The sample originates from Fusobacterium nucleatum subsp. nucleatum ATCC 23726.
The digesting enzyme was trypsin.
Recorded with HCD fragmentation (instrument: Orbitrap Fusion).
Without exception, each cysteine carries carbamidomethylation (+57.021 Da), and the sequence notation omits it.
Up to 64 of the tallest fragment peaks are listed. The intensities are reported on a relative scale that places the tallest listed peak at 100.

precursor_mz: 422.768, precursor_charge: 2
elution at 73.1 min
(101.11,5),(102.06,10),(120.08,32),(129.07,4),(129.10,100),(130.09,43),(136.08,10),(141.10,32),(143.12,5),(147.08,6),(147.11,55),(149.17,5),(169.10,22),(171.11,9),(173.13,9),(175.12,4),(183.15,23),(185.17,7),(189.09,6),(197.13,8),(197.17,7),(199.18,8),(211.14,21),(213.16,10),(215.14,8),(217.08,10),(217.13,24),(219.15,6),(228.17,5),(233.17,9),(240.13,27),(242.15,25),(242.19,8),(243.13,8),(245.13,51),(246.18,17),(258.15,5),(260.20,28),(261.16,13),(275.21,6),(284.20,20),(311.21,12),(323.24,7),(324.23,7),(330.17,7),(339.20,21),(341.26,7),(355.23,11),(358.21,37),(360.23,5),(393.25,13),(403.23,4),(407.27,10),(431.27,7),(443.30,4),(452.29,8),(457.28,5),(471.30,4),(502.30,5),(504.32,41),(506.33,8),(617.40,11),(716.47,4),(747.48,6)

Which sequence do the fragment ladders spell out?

For the precursor at m/z 422.768 in charge state 2+, the neutral mass is 843.521 Da.

y ladder (C-terminus first), start = water + proton (19.018):
y1 147.11: +128.09 = K
y2 260.20: +113.09 = L/I
y3 407.27: +147.07 = F
y4 506.33: +99.06 = V
y6 716.47: +210.14 = tentatively L/I + P, order unknown
From the end of the y ladder to the whole peptide (MH+): 128.06 = Q

b-ion series, N-terminus onward, starting at 1.007 (a proton):
b2 242.15: +241.14 = tentatively L/I + Q, order unknown
b3 339.20: +97.05 = P

The complement of y 716.47 lies 113.08 from b 242.15: L/I

Sequence matched: QLPVFLK (theoretical mass 843.522 Da). The mass differences alone cannot distinguish L from I.

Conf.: 99%
Assigned peaks: 129.10 [y1-H2O]; 147.11 [y1]; 130.09 [y1-NH3]; 120.08 [imm(F)]; 260.20 [y2]; 242.15 [b2]; 339.20 [b3]; 311.21 [a3]; 407.27 [y3]; 242.19 [y2-H2O]; 506.33 [y4]; 360.23 [VFL internal]; 101.11 [imm(K)]; 457.28 [LPVF internal]; 716.47 [y6]